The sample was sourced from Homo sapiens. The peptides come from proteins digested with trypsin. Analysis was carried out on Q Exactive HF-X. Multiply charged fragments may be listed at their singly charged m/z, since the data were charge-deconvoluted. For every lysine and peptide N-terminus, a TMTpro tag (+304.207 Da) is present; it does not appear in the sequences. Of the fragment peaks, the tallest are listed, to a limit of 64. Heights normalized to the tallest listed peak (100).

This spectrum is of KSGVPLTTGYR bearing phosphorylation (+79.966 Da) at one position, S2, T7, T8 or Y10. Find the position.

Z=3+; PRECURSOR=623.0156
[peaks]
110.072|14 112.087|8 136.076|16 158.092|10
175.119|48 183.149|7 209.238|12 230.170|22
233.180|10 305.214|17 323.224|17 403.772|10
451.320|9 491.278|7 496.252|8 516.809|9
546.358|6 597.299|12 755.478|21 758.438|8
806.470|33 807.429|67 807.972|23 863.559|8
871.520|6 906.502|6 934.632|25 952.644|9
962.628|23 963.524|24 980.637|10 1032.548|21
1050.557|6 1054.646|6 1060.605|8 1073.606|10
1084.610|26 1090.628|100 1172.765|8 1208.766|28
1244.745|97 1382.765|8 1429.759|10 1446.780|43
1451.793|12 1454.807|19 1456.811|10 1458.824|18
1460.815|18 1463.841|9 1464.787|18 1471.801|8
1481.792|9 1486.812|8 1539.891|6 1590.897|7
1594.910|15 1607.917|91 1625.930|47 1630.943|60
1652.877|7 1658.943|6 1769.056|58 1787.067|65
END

A fit to y(5) at 597.299, y(7) at 807.429 and y(9) at 963.524 is obtained with S2 and not with T7. S2 fits y(5) at 597.299, y(7) at 807.429 and y(9) at 963.524; the alternative, T8, fails to. The ion evidence from y(5) at 597.299, y(7) at 807.429 and y(9) at 963.524 matches a modified S2 and not a modification on Y10. The site is S2: KS[Phospho]GVPLTTGYR.

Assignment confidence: 99%
Peak labels:
175.12 → y(1)
496.25 → y(4)
597.30 → y(5)
807.43 → y(7)
906.50 → y(8)
963.52 → y(9)
1060.61 → b(4)
158.09 → y(1)-17
1032.55 → y(10)-98
403.77 → b(2)-98^2
863.56 → b(3)-98
962.63 → b(4)-98
1172.77 → b(6)-98
112.09 → immonium R-17
136.08 → immonium Y
305.21 → cleaved tag